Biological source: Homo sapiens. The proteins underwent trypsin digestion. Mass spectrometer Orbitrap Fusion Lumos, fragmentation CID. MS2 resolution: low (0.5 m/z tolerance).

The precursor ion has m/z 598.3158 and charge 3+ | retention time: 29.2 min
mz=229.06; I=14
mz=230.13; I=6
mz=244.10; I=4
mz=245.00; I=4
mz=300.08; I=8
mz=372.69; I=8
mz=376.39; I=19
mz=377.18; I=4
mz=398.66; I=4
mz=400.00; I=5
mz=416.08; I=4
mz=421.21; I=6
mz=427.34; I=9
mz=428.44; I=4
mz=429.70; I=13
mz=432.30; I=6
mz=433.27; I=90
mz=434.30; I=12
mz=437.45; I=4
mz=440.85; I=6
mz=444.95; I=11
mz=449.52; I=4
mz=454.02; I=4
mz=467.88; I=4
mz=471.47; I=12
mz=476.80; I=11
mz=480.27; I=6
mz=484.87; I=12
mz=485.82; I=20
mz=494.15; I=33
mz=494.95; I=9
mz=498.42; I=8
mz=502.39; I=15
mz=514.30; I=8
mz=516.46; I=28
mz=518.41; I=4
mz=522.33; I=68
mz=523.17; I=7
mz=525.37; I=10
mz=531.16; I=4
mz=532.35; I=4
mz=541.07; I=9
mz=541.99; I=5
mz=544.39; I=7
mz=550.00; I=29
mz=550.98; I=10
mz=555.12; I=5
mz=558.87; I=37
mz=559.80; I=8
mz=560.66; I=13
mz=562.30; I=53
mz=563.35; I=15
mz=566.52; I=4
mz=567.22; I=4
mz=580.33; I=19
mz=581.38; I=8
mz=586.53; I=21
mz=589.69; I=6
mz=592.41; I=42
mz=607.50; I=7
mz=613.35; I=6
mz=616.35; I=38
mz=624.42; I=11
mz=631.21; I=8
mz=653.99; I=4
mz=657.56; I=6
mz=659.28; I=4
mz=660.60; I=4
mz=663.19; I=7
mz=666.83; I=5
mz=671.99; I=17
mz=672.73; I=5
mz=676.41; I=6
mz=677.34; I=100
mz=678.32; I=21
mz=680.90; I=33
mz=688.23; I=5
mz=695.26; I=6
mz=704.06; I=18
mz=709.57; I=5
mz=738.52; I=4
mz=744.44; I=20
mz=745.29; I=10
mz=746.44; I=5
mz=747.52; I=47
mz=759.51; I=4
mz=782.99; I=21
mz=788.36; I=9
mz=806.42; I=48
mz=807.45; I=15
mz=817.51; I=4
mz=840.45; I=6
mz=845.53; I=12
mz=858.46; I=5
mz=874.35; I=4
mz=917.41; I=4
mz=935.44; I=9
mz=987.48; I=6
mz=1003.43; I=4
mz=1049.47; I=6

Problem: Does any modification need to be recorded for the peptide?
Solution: Yes: a TMT 6/10/11-plex tag on K5 and a TMT 6/10/11-plex tag on K12.

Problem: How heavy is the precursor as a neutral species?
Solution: Computed: 1791.926 Da. Method: (m/z − 1.00728) × 3.

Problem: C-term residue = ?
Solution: Lysine (K)

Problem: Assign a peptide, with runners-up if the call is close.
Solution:
* IDASK(tmt)NEEDEGK(tmt), firm, 99%

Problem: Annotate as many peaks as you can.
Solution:
* 229.06 = b(2)
* 300.08 = b(3)
* 376.39 = y(1)
* 429.70 = b(6)^2
* 433.27 = y(2)
* 434.30 = y(2) M+1
* 494.15 = b(7)^2
* 522.33 = y(10)^3
* 525.37 = y(7)^2
* 550.00 = b(8)-H2O^2
* 558.87 = b(8)^2
* 560.66 = y(11)^3
* 562.30 = y(3)
* 563.35 = y(3) M+1
* 592.41 = parent-H2O^3
* 616.35 = b(9)^2
* 671.99 = b(10)-H2O^2
* 677.34 = y(4)
* 678.32 = y(4) M+1
* 680.90 = b(10)^2
* 704.06 = y(8)^2
* 744.44 = b(5)
* 745.29 = b(5) M+1
* 747.52 = y(9)^2
* 782.99 = y(10)^2
* 788.36 = y(5)-H2O
* 806.42 = y(5)
* 807.45 = y(5) M+1
* 858.46 = b(6)
* 935.44 = y(6)
* 987.48 = b(7)
* 1049.47 = y(7)